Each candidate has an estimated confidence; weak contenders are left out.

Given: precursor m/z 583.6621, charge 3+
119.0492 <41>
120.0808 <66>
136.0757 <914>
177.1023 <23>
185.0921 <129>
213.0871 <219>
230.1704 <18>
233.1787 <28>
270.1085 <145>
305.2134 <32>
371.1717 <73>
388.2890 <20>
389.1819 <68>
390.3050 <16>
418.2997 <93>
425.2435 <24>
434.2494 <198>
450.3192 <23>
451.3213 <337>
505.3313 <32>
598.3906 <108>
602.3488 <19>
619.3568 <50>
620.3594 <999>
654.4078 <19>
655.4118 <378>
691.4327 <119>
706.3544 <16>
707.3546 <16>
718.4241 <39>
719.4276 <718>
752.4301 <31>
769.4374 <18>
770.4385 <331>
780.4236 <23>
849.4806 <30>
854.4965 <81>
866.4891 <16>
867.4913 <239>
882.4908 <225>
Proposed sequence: [+304.2071]-LSDVYPDGFK[+304.2071]
Confidence in the match: 0.99
PTMs: a TMTpro tag on the N-terminus and a TMTpro tag on K10; Chemical formula: C69[13C]14H127N13[15N]4O23; Theoretical neutral mass: 1747.9642 Da; Intensity explained: 92%; Organism: Mus musculus; Observed mass: 1747.964 Da
Peak identities: Imm-F 120.0808 | Imm-Y 136.0757 | int PD-CO 185.0921 | int PD 213.0871 | int PDG 270.1085 | intact tag 305.2134 | a1 390.3050 | b1 418.2997 | y5-H2O++ 425.2435 | y5++ 434.2494 | y1 451.3213 | b2 505.3313 | y2 598.3906 | b3-H2O 602.3488 | b3 620.3594 | y3 655.4118 | a4 691.4327 | b4 719.4276 | y4-H2O 752.4301 | y4 770.4385 | y5-H2O 849.4806 | a5 854.4965 | y5 867.4913 | b5 882.4908

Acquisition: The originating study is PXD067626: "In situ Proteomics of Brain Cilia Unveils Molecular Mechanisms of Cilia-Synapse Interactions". The sample was taken from Mus musculus. Sample conditions: extract: streptavidin-enriched biotinylated proteins; fraction: fraction 5. For digestion, trypsin was used. Fragmentation was done with HCD.